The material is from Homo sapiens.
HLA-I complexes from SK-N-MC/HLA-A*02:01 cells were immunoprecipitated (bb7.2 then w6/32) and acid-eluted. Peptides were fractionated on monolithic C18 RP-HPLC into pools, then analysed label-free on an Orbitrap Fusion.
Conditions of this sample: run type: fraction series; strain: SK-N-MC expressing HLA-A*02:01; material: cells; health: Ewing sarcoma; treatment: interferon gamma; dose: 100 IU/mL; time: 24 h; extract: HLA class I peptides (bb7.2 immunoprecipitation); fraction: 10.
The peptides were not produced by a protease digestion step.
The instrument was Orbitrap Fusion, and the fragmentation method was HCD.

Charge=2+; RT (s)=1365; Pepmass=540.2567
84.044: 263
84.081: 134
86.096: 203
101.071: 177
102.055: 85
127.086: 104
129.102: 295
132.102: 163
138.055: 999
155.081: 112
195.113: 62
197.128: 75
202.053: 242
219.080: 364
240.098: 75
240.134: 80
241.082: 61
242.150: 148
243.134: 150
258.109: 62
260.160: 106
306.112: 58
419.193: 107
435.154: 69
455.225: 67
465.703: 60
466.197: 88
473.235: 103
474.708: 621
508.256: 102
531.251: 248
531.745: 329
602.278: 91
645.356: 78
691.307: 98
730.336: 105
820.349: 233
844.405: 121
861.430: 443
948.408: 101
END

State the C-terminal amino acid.
Leucine or isoleucine, L/I.

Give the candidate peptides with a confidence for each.
AM[Oxidation]SEKQEQL
Match probability: 0.99

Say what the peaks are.
imm. E-H2O 84.044; imm. K-NH3 84.081; imm. L/I 86.096; imm. Q 101.071; imm. E 102.055; y1 132.102; b2-CH4SO 155.081; b2 219.080; QE-H2O internal 240.098; y2-H2O 242.150; y2-NH3 243.134; QE internal 258.109; y2 260.160; b3 306.112; b4 435.154; b8-H2O++ 465.703; b8-NH3++ 466.197; SEKQ internal 473.235; b8++ 474.708; precursor-CH4SO++ 508.256; precursor-H2O++ 531.251; precursor-NH3++ 531.745; y5 645.356; b6 691.307; b7 820.349; y7-NH3 844.405; y7 861.430; b8 948.408

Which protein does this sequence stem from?
SWI/SNF-related matrix-associated actin-dependent regulator of chromatin subfamily A containing DEAD/H box 1 (SMARCAD1, Q9H4L7), residues 742 to 750.